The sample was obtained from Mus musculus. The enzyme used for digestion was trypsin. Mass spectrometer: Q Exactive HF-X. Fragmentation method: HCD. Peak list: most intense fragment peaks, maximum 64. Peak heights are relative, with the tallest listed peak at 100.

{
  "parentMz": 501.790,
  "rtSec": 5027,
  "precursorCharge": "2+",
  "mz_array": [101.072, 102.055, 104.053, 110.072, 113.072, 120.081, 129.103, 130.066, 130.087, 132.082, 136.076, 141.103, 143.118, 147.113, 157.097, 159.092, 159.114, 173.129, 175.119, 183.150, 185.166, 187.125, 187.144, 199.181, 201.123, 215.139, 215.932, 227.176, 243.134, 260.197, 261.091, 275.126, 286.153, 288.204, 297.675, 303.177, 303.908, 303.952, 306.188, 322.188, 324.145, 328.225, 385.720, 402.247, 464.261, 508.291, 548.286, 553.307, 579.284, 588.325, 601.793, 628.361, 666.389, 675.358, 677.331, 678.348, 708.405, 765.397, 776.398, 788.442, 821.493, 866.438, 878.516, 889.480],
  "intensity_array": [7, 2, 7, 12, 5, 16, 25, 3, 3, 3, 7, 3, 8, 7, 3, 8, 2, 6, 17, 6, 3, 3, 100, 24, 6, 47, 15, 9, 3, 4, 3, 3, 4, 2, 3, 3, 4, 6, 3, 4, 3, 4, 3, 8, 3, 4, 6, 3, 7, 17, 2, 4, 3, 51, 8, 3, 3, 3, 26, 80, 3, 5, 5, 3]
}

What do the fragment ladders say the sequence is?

The precursor ion (m/z 501.790, charge 2+) has a neutral mass of 1001.565 Da.

y series, read from the C-terminus, beginning at water plus a proton (19.018):
y1 175.119: +156.101 = R
y2 303.177: +128.058 = Q
y3 402.247: +99.070 = V
y4 588.325: +186.078 = W
y5 675.358: +87.033 = S
y6 788.442: +113.084 = L/I
From the last y ion up to MH+: 214.13 = a gap, perhaps L/I + T

Start at 1.007 (a proton) and follow the b series from the N-terminus:
b2 215.139: +214.132 = a gap, perhaps L/I + T
b3 328.225: +113.086 = L/I

That gives <gap 214.132>LSWVQR; these steps do not settle the rest. I and L are not distinguished.

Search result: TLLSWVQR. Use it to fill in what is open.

214.132 = TL (calculated 214.132)
The whole peptide comes to 1001.566 Da, against 1001.565 measured.

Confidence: 99%
Peak assignments:
- y1, 175.119
- y2, 303.177
- y3, 402.247
- y4, 588.325
- y5, 675.358
- y6, 788.442
- b2, 215.139
- b3, 328.225
- y2-NH3, 286.153
- y6-H2O++, 385.720
- a2, 187.144
- internal LS-CO, 173.129
- internal LL-CO, 199.181
- internal LS, 201.123
- internal LL, 227.176
- imm(Q), 101.072
- imm(W), 159.092